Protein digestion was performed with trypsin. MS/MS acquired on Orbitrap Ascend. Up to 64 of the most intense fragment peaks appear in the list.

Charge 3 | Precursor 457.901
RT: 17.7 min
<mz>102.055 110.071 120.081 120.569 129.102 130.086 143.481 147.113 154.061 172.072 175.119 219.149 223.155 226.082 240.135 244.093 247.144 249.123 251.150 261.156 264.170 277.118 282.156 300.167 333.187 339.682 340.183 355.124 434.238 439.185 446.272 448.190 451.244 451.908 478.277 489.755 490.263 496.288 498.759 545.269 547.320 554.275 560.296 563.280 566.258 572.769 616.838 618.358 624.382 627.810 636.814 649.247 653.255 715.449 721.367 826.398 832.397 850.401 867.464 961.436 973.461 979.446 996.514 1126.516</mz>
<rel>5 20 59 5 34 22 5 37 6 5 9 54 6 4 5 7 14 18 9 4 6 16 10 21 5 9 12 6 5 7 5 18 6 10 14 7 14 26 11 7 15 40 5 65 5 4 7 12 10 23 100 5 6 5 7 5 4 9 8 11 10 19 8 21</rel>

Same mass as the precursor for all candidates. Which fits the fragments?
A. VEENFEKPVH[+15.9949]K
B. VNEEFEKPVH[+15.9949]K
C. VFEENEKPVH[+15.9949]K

Select C (VFEENEKPVH[+15.9949]K).

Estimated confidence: very likely
Interpreted peaks:
636.81  y10^2
563.28  y9^2
120.08  imm F
219.15  a2
554.28  y9-18^2
147.11  y1
129.10  y1-18
496.29  y4
627.81  y10-18^2
130.09  y1-17
300.17  y2
110.07  imm H
249.12  internal-FE-28
277.12  internal-FE
247.14  b2
478.28  y4-18
498.76  y8^2
624.38  y5
282.16  y2-18
973.46  b8
996.51  y8
867.46  y7
489.76  y8-18^2
244.09  internal-EN
102.06  imm E
434.24  y7^2
240.14  y4-17^2
226.08  internal-EN-18